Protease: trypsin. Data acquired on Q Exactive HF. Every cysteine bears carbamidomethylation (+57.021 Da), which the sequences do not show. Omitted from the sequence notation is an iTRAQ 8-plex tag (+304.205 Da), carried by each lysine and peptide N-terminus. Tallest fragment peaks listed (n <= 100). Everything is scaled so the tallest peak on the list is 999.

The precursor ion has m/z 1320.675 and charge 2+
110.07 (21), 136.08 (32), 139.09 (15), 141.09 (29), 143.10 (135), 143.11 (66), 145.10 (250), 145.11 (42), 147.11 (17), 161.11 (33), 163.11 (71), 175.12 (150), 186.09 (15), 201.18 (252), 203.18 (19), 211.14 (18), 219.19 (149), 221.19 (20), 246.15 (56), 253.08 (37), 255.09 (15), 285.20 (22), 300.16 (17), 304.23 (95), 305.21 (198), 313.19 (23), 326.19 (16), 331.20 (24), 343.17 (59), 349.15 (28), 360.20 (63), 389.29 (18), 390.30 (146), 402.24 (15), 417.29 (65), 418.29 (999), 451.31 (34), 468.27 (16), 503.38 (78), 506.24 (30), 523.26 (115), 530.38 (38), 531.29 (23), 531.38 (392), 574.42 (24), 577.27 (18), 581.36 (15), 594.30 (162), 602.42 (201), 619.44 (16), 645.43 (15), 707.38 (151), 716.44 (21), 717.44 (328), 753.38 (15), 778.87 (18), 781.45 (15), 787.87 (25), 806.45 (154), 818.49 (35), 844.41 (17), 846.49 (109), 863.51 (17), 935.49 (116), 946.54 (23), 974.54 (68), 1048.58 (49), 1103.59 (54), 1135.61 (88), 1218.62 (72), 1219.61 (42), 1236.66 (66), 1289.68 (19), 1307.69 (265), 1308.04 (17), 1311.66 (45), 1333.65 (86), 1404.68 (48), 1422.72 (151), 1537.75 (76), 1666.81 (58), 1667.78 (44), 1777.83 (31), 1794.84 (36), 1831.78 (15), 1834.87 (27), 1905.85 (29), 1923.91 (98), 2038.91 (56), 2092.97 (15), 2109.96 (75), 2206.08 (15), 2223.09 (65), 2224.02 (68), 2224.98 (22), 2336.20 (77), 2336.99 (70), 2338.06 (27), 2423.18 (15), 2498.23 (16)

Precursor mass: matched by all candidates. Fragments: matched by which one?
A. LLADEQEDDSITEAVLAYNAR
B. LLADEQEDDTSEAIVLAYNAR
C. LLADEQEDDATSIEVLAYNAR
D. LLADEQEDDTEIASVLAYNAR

Which one? C, LLADEQEDDATSIEVLAYNAR.

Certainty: 99%
Marked peaks: 136.08 is immonium Y, 175.12 is y1, 186.09 is internal-NA, 246.15 is y2, 300.16 is internal-LAD, 305.21 is tag ion, 343.17 is y3-NH3, 349.15 is internal-AYN, 360.20 is y3, 390.30 is a1, 418.29 is b1, 503.38 is a2, 506.24 is y4-NH3, 523.26 is y4, 531.38 is b2, 574.42 is a3, 577.27 is y5-NH3, 594.30 is y5, 602.42 is b3, 707.38 is y6, 717.44 is b4, 806.45 is y7, 818.49 is a5, 846.49 is b5, 935.49 is y8, 946.54 is a6, 974.54 is b6, 1048.58 is y9, 1103.59 is b7, 1135.61 is y10, 1218.62 is b8, 1236.66 is y11, 1289.68 is y12-H2O, 1307.69 is y12, 1311.66 is parent-H2O(2+), 1333.65 is b9, 1404.68 is b10, 1422.72 is y13, 1537.75 is y14, 1666.81 is y15, 1777.83 is y16-NH3, 1794.84 is y16, 1834.87 is b14, 1905.85 is y17-H2O, 1923.91 is y17, 2038.91 is y18, 2109.96 is y19